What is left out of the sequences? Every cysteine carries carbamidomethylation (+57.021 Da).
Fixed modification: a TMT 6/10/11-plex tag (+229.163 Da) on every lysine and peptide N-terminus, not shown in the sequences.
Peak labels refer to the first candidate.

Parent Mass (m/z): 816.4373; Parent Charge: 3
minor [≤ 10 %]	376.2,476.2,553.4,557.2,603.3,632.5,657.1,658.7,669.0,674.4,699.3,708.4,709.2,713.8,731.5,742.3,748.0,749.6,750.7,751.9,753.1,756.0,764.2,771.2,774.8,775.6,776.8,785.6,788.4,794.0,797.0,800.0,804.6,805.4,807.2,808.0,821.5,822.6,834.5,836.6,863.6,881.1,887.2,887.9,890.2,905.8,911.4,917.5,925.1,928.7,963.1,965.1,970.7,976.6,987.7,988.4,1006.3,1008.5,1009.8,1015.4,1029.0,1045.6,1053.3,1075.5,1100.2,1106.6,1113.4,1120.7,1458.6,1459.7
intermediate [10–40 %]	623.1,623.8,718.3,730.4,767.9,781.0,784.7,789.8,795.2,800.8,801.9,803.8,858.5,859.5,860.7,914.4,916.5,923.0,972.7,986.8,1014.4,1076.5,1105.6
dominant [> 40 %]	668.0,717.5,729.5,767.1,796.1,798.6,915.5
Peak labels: 476.2 [y(4)]; 668.0 [b(12)++]; 717.5 [b(13)++]; 729.5 [y(7)]; 730.4 [y(7) isotope]; 767.1 [b(14)++]; 788.4 [b(6)-H2O]; 821.5 [y(17)++]; 858.5 [y(8)]; 915.5 [y(9)]; 916.5 [y(9) isotope]; 986.8 [b(19)++]; 1014.4 [y(10)]; 1015.4 [y(10) isotope]; 1105.6 [b(9)]; 1106.6 [b(9) isotope]
Ranked matches:
1. YEGGIGEAVSAAVVGEPGVTVTR, probable
Mods: only the fixed ones
Precursor mass error: -0.2 ppm
Matched intensity: 42%
Backbone bonds with an ion: 8 of 22
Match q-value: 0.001
Protein: Transketolase (Tkt, P40142)
Location: 564-586
Species: Mus musculus
Precursor neutral mass: 2446.290 Da
Cleavage: one end was not made by the enzyme
Order not shown by the fragments: Y1-G6, E7-V9, S10-A12, P17-V19, T20-R23

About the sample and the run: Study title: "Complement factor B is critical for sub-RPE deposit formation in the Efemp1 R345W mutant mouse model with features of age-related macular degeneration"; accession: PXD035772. Sampled organism(s): Mus musculus. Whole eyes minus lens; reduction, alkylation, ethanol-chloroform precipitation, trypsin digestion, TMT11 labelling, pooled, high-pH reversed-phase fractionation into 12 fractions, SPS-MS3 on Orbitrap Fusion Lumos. Cleavage enzyme: trypsin. Instrument used: Orbitrap Fusion Lumos. Fragmentation used: CID. Expect fragment mass errors of up to 0.5 m/z.